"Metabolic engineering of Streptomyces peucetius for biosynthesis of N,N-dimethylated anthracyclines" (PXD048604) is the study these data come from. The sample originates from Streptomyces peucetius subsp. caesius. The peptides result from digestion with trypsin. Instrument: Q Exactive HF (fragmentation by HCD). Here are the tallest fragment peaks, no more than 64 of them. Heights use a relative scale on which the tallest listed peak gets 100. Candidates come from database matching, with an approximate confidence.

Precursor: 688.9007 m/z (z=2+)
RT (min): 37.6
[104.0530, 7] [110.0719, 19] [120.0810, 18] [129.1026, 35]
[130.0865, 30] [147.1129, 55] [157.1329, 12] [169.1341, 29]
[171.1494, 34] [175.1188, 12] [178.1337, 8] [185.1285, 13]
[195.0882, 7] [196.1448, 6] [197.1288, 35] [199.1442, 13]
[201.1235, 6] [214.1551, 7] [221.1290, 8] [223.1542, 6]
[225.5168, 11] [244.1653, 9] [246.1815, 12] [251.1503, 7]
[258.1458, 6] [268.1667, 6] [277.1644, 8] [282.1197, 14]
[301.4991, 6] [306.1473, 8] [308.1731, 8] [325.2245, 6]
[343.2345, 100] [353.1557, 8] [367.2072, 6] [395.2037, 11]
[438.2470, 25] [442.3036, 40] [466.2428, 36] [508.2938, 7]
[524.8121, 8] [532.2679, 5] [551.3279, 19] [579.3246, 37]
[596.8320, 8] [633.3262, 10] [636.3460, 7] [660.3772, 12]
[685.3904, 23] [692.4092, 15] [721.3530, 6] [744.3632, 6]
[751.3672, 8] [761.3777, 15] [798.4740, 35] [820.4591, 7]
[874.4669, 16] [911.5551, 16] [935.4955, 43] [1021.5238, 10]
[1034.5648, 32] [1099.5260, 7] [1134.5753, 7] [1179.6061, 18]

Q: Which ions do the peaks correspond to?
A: y1+ +K = 147.1129, y2+ +V = 246.1815, y3+ +P = 343.2345, y4+ +V = 442.3036, y7+ +GAD = 685.3904, y8+ +L = 798.4740, y9+ +L = 911.5551, y10++ +H = 524.8121, b2+ +IA = 185.1285, b5+ +SGH = 466.2428, b6+ +L = 579.3246, b7+ +L = 692.4092, b10+ +GAD = 935.4955, b11+ +V = 1034.5648, y1-H2O+ = 129.1026, y1-NH3+ = 130.0865, y3-H2O+ = 325.2245, a2+ = 157.1329, a3+ = 244.1653, a5+ = 438.2470, a6+ = 551.3279, int(VP-CO) = 169.1341, int(GH) = 195.0882, int(VP) = 197.1288, int(HL-CO) = 223.1542, int(HL) = 251.1503, int(SGH) = 282.1197, int(GHL) = 308.1731, int(ASGH) = 353.1557, int(SGHL) = 395.2037, Imm-H = 110.0719

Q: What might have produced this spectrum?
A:
  IASGHLLGADVPVK, firm, 99%
Further peaks fit a co-eluting peptide: VVSAFLQTSNSPK, 2+, precursor 689.38. Ions: b2+ = 199.1442, y7+ = 761.3777, y8+ = 874.4669, b11+ = 1134.5753, y11+ = 1179.6061